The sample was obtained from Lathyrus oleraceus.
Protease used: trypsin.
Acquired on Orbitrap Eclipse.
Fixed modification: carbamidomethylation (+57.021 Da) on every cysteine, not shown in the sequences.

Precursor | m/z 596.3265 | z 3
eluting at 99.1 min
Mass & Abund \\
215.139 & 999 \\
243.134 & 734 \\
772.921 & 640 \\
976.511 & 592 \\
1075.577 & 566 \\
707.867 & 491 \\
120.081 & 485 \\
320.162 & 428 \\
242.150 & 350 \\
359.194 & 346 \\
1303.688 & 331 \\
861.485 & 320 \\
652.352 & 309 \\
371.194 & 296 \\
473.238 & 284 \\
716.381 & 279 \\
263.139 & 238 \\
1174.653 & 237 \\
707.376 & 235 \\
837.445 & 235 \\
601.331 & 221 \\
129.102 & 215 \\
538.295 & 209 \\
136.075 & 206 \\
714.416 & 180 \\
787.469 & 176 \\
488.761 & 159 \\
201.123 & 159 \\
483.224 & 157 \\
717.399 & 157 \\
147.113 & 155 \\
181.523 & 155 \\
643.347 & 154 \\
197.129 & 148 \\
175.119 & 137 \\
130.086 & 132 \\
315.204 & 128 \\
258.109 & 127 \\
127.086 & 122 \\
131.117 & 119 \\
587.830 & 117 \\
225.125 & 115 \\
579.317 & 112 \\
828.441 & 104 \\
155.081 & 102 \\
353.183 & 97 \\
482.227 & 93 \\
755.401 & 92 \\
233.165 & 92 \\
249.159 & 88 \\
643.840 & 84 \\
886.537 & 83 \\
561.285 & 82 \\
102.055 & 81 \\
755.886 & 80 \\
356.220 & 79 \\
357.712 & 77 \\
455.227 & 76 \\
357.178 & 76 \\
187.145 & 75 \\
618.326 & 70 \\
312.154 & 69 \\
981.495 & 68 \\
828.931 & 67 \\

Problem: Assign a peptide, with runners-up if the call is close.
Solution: LELQEVVDFLKNPDK - secure, 99%

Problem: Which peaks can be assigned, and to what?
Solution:
102.055,immonium E
120.081,immonium F
129.102,y1-H2O
130.086,y1-NH3
147.113,y1
215.139,a2
225.125,b2-H2O
242.150,int LQ
243.134,b2
258.109,int QE
353.183,int ELQ-H2O
356.220,b3
357.178,int QEV
357.712,y6++
359.194,y3
371.194,int ELQ
455.227,y4-H2O
473.238,y4
488.761,y8++
538.295,y9++
579.317,y10-NH3++
587.830,y10++
601.331,y5
643.347,y11-H2O++
643.840,y11-NH3++
652.352,y11++
707.376,y12-H2O++
707.867,y12-NH3++
714.416,y6
716.381,y12++
772.921,y13++
828.441,y14-H2O++
828.931,y14-NH3++
837.445,y14++
861.485,y7
976.511,y8
1075.577,y9
1174.653,y10
1303.688,y11

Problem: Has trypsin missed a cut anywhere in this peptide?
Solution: Missed sites: 1, after K11.

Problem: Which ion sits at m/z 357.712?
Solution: The peak at m/z 357.712 is the ion y6++, which here means the last 6 residues (LKNPDK), charge 2+.

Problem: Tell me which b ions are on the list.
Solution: b2 and b3.